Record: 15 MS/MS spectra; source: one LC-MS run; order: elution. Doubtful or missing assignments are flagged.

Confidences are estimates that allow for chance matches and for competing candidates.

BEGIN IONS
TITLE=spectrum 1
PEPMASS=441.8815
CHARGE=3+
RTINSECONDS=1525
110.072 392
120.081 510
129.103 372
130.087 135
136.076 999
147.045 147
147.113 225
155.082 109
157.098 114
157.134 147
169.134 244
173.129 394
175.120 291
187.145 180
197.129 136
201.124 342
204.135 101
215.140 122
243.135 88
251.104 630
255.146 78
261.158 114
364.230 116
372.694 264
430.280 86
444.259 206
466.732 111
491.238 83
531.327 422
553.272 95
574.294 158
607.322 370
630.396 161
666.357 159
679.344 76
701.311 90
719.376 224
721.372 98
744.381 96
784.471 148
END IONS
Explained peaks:
  136.08 imm Y
  251.10 a2
  110.07 imm H
  607.32 y5
  175.12 y1
  372.69 y6^2+
  444.26 y4
  466.73 y8^2+
  744.38 y6
  255.15 y2-NH3
Sequence: DYISTHYTAPR 0.99
Precursor error: -2.1 ppm
Backbone bonds with an ion: 5 of 10
Observed mass: 1322.623 Da

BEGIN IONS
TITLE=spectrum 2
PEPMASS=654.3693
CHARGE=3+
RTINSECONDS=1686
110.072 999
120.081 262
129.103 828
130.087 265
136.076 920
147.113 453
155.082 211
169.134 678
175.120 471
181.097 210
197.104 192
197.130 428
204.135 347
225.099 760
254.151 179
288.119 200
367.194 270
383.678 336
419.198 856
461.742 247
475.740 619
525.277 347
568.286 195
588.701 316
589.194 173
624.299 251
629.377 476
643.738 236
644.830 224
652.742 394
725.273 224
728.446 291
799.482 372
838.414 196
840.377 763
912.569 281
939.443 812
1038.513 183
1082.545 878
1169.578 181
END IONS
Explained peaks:
  110.07 imm H
  419.20 b7^2+
  475.74 b8^2+
  629.38 y6
  175.12 y1
  799.48 y8
  525.28 b9^2+
  383.68 b6^2+
  728.45 y7
  912.57 y9
Sequence: LREDHDAIVLAVGATKPR 0.90
Precursor error: +0.3 ppm
Backbone bonds with an ion: 8 of 17
Observed mass: 1960.086 Da

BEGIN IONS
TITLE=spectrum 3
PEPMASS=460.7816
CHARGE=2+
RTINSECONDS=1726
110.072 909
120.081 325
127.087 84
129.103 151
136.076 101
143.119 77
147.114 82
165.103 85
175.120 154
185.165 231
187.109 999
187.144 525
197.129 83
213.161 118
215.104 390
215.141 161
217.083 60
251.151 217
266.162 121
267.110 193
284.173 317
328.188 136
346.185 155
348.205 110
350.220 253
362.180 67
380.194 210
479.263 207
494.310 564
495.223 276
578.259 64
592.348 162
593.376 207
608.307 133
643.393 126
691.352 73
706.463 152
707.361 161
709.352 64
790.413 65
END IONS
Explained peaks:
  187.11 a2
  110.07 imm H
  494.31 y4
  215.10 b2
  284.17 y2
  185.17 int. VL-CO
  251.15 int. LH
  593.38 y5
  706.46 y6
  129.10 y1-H2O
  328.19 b3
  266.16 y2-H2O
  213.16 int. VL
  348.21 int. PLH
  197.13 int. VP
  147.11 y1
Sequence: DVLVPLHK 0.99
Precursor error: -0.5 ppm
Backbone bonds with an ion: 5 of 7
Observed mass: 919.549 Da

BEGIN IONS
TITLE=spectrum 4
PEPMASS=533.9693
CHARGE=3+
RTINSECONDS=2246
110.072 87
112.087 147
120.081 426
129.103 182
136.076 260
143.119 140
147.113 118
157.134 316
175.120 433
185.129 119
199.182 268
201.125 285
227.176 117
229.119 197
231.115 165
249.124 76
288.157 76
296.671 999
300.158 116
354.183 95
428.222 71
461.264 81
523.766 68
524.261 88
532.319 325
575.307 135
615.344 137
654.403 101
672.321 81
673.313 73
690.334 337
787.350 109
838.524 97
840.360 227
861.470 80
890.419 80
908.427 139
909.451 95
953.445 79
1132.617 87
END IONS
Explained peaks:
  157.13 a2
  129.10 y1-H2O
  615.34 y11^2+
  185.13 b2
  147.11 y1
  1132.62 y10
  861.47 y7
Sequence: ALSVPSALTQDELKK 0.90
Precursor error: -1.2 ppm
Backbone bonds with an ion: 5 of 14
Observed mass: 1598.886 Da

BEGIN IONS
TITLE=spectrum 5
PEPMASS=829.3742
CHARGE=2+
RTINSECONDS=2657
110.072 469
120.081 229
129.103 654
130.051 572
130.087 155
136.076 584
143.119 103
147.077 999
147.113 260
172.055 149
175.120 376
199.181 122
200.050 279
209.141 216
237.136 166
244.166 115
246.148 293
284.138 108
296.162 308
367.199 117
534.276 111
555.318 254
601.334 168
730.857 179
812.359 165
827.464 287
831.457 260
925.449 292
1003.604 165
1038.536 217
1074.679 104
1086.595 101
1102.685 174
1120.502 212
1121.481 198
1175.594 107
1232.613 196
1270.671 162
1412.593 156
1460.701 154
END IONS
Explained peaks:
  147.08 y1
  136.08 imm Y
  130.05 y1-NH3
  246.15 y2
  1120.50 b9
  1412.59 b11
Sequence: KYPWATEEDYEVQ 0.90
Precursor error: +1.9 ppm
Backbone bonds with an ion: 3 of 12
Observed mass: 1656.734 Da

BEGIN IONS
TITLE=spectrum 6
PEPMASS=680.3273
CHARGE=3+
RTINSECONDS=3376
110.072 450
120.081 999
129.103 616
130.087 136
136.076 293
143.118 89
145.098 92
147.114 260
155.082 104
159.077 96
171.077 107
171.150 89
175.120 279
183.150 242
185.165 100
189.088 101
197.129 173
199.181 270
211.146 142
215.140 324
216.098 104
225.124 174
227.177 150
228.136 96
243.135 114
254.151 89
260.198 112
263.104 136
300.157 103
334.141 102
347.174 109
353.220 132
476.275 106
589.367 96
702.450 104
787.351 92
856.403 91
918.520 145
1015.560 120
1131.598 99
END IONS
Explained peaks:
  129.10 y1-H2O
  147.11 y1
  918.52 y8
  130.09 y1-NH3
  260.20 y2
  476.28 y4
  702.45 y6
  159.08 b2
Sequence: ASSSEESGAVDTSELLTDLK 0.90
Precursor error: +0.5 ppm
Backbone bonds with an ion: 6 of 19
Observed mass: 2037.960 Da

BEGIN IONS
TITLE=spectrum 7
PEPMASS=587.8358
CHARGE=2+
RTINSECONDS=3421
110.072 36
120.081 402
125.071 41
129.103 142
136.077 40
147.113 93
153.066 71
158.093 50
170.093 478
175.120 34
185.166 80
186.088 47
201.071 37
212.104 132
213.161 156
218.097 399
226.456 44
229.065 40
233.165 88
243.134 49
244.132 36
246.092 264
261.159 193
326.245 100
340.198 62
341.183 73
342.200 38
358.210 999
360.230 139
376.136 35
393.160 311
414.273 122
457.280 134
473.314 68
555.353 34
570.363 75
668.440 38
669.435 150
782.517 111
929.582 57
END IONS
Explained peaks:
  358.21 y3
  120.08 imm F
  218.10 a2
  393.16 b3
  246.09 b2
  261.16 y2
  213.16 int. IV
  669.44 y6
  129.10 y1-H2O
  360.23 int. FIV
  457.28 y4
  212.10 int. PN
  782.52 y7
  326.25 int. IVL
  147.11 y1
  185.17 int. IV-CO
  570.36 y5
  341.18 y3-NH3
  473.31 int. FIVL
  340.20 y3-H2O
  929.58 y8
  229.07 b2-NH3
  244.13 y2-NH3
  376.14 b3-NH3
Sequence: NMFIVLVPNK 0.99
Precursor error: -0.8 ppm
Backbone bonds with an ion: 8 of 9
Observed mass: 1173.657 Da

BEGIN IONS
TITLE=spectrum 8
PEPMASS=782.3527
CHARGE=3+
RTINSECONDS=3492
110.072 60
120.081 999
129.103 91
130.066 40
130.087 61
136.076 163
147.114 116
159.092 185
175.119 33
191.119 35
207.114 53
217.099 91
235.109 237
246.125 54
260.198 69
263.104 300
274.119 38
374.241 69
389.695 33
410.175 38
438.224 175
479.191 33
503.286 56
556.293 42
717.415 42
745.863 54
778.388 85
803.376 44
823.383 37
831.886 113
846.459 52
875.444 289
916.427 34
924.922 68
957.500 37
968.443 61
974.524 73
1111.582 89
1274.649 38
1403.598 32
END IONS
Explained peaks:
  120.08 imm F
  263.10 b2
  235.11 a2
  159.09 imm W
  136.08 imm Y
  147.11 y1
  831.89 y14^2+
  129.10 y1-H2O
  1111.58 y9
  974.52 y8
  374.24 y3
  260.20 y2
  924.92 y15^2+
  968.44 y16^2+
  130.09 y1-NH3
  110.07 imm H
  503.29 y4
  745.86 y12^2+
  246.13 int. SW-CO
  846.46 y7
  803.38 y13^2+
  556.29 y9^2+
  717.42 y6
  274.12 int. SW
  410.18 b3
  1274.65 y10
  957.50 y8-NH3
  479.19 b4-H2O
Sequence: FDFSWGDSEYHQETLENLK 0.99
Precursor error: +3.4 ppm
Backbone bonds with an ion: 15 of 18
Observed mass: 2344.036 Da

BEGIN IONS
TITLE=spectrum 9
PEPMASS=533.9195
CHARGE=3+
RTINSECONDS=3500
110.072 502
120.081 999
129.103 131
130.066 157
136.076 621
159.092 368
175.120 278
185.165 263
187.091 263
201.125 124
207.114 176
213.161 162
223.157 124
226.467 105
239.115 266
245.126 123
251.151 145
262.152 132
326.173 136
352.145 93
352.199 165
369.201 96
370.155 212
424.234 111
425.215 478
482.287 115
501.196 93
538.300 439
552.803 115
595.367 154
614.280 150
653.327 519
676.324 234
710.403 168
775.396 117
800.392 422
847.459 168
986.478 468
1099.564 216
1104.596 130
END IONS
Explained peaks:
  120.08 imm F
  136.08 imm Y
  653.33 y5
  110.07 imm H
  425.22 y3
  986.48 y7
  538.30 y4
  800.39 y6
  159.09 imm W
  175.12 y1
  239.12 int. TH
  1099.56 y8
  370.16 int. MTH
  352.20 int. THL
  614.28 b5
  251.15 int. HL
  262.15 y2
  223.16 int. HL-CO
  245.13 y2-NH3
  501.20 b4
  352.15 int. MTH-H2O
Sequence: MMTHLWFDLYSR 0.99
Precursor error: -0.4 ppm
Backbone bonds with an ion: 8 of 11
Observed mass: 1598.737 Da

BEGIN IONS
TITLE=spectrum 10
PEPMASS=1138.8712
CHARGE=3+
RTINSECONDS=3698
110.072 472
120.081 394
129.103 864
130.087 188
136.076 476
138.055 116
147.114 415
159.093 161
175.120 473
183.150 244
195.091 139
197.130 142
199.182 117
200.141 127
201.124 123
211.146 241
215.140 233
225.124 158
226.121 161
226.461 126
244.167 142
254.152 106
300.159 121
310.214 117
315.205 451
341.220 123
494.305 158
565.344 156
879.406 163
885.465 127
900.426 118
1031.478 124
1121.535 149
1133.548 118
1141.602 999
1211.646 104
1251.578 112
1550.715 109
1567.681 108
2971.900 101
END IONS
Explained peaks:
  129.10 y1-H2O
  136.08 imm Y
  315.21 y3
  147.11 y1
  120.08 b2-NH3^2+
  130.09 y1-NH3
  159.09 imm W
  885.47 y9
  200.14 y2-H2O
  1031.48 b8
  201.12 y2-NH3
  341.22 int. AGVI
  900.43 b7
  1550.72 b27^2+
  1567.68 b13
Sequence: VREAEWEMGYNAMTDKYENLVDAGVIDPAK 0.60
Observed mass: 3413.592 Da

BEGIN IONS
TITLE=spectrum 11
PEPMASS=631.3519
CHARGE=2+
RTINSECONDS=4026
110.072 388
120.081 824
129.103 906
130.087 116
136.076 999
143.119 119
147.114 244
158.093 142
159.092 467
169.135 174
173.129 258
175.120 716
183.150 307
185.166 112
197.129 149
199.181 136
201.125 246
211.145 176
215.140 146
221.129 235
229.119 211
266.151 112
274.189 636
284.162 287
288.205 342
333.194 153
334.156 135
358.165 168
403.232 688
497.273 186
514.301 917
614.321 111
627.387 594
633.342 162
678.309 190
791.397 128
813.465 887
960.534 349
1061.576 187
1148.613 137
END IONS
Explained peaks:
  514.30 y4
  813.47 y6
  120.08 imm F
  175.12 y1
  627.39 y5
  159.09 imm W
  960.53 y7
  288.21 y2
  183.15 int. LP-CO
  284.16 b3-H2O
  173.13 a2
  201.13 b2
  1061.58 y8
  497.27 y4-NH3
  211.15 int. LP
  158.09 y1-NH3
  1148.61 y9
  334.16 int. FW
Sequence: LSTFWLPELR 0.99
Precursor error: +2.1 ppm
Backbone bonds with an ion: 8 of 9
Observed mass: 1260.689 Da

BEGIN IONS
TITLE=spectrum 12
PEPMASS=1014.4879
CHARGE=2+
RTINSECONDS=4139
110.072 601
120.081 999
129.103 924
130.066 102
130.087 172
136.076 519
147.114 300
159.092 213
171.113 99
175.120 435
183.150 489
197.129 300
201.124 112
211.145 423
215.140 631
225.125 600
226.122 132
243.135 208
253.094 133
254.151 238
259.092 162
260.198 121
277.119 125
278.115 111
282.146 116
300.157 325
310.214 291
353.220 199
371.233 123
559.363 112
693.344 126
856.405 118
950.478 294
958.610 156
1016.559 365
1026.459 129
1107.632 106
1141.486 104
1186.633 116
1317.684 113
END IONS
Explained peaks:
  120.08 imm F
  129.10 y1-H2O
  147.11 y1
  159.09 imm W
  130.09 y1-NH3
  259.09 b2
  260.20 y2
  559.36 y4
  1107.63 y9
Sequence: EEFENNSASSQVFWLLK 0.90
Precursor error: -1.2 ppm
Backbone bonds with an ion: 5 of 16
Observed mass: 2026.961 Da

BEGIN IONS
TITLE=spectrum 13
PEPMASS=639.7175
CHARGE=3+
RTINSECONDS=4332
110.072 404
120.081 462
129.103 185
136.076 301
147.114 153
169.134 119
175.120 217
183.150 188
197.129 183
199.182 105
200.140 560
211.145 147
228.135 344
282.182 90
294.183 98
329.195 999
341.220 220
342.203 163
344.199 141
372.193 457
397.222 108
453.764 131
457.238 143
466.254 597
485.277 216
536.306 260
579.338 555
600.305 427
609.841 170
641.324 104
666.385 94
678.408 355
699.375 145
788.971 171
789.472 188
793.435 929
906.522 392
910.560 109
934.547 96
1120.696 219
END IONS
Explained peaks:
  200.14 a2
  120.08 imm F
  110.07 imm H
  228.14 b2
  136.08 imm Y
  341.22 b3
  1120.70 y10
  789.47 y14^2+ isotope
  129.10 y1-H2O
  788.97 y14^2+
  147.11 y1
  910.56 y8
  294.18 int. PPV
Sequence: NLLPPVYPIGPLHFLVK 0.90
Precursor error: +1.0 ppm
Backbone bonds with an ion: 5 of 16
Observed mass: 1916.131 Da

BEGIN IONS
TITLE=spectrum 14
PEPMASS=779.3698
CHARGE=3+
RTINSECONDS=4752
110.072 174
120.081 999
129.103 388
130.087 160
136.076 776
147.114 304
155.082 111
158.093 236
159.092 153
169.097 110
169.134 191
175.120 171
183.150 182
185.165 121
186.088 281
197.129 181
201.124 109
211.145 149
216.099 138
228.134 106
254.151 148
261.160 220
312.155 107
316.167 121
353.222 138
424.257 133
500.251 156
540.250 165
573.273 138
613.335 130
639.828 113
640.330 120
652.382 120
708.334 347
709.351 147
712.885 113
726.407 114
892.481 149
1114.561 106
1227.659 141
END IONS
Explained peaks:
  120.08 imm F
  136.08 imm Y
  129.10 y1-H2O
  708.33 y6
  147.11 y1
  540.25 y4
  130.09 y1-NH3
  316.17 int. PAF
Sequence: QYNLDNTLDGFYIAPAFMDK 0.60
Observed mass: 2335.088 Da

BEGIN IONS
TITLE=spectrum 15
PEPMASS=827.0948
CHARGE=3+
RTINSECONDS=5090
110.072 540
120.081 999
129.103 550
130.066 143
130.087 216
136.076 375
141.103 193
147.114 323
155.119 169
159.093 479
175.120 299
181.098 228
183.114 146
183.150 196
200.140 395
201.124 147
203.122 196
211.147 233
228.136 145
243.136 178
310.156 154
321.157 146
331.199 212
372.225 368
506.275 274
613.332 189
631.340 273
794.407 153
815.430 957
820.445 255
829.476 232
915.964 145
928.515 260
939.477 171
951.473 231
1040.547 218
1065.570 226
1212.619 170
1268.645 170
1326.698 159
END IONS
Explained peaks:
  120.08 imm F
  159.09 imm W
  175.12 y1
  506.28 y4
  820.45 y7
  951.47 y8
  1040.55 b9
  1268.65 b11
Sequence: KPTPTELSWIDLFMNSIPSFR 0.90
Precursor error: +0.3 ppm
Backbone bonds with an ion: 6 of 20
Observed mass: 2478.263 Da

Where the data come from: Digestion: trypsin. Fragmentation: HCD.